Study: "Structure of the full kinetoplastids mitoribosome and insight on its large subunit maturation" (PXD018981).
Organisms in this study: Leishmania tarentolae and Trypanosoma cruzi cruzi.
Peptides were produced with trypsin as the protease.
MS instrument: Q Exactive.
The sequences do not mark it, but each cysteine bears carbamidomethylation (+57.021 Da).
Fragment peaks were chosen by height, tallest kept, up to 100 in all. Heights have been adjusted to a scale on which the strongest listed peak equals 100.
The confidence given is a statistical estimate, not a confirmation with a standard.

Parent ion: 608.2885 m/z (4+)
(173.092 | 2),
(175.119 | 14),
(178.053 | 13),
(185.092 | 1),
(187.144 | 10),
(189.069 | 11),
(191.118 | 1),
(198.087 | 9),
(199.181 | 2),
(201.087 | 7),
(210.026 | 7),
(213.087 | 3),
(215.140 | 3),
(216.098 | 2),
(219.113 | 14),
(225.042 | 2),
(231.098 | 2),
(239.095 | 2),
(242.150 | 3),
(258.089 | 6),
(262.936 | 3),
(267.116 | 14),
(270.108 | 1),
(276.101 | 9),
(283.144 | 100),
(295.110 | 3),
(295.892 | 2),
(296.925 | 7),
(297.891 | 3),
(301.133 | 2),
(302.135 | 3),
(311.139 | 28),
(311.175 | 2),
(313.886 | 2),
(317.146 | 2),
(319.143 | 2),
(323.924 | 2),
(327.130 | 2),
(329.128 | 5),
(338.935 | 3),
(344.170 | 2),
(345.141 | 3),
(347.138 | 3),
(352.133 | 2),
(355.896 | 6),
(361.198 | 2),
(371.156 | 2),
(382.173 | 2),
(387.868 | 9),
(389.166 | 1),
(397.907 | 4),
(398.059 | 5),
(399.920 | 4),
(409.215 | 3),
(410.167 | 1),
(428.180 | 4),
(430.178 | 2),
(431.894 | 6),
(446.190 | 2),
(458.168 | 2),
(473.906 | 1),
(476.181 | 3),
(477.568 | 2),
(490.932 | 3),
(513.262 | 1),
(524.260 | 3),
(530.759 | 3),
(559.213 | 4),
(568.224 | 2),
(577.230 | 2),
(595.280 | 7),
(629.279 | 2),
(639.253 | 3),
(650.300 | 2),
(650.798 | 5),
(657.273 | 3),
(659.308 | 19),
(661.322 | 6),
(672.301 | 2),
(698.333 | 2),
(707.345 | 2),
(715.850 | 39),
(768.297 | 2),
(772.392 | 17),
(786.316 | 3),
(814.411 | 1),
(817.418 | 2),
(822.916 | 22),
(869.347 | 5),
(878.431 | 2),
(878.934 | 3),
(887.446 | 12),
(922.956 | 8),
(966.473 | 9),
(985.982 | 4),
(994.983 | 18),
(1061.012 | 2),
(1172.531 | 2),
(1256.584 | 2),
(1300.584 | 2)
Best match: FYMGSAETILQENERHYWR
P(correct): 99%
Modified residues: none
Bond coverage: 16 of 18
Protein match: Ubiquitin-like domain-containing protein (LtaPh_2522800, A0A640KJV3)
Position in protein: 56-74
Order taken from the database: F1-Y2, N13-E14
Ion assignments: a2 283.14 | y10^2+ 715.85 | b2 311.14 | y12^2+ 822.92 | y9^2+ 659.31 | y16^2+ 994.98 | y11^2+ 772.39 | y1 175.12 | int. YM-CO 267.12 | y13^2+ 887.45 | int. MG 189.07 | int. TI-CO 187.14 | int. GSA-H2O 198.09 | y15^2+ 966.47 | int. MGS 276.10 | y14^2+ 922.96 | y8^2+ 595.28 | int. AE 201.09 | y4 661.32 | int. MGS-H2O 258.09 | y9-NH3^2+ 650.80 | b8-H2O 869.35 | y16-H2O^2+ 985.98 | int. YM 295.11 | y3 524.26 | b7 786.32 | int. LQ 242.15 | y7^2+ 530.76 | int. TI 215.14 | int. MGSA 347.14 | int. AET 302.14 | y13-H2O^2+ isotope 878.93 | y5^2+ 409.22 | int. ET-H2O 213.09 | int. GSAE 345.14 | b6-H2O 639.25 | b6 657.27 | y9-H2O^2+ 650.30 | y2 361.20 | b5-H2O 568.22 | int. GSA 216.10 | y5 817.42 | y8-NH3 1172.53 | y13-H2O^2+ 878.43 | b7-H2O 768.30 | y10^3+ 477.57 | int. YMG 352.13 | int. AE-CO 173.09 | int. ET 231.10 | y9-NH3 1300.58 | y17^3+ 707.35 | a6 629.28 | y2-NH3 344.17 | y12-NH3^2+ 814.41 | int. SAET 389.17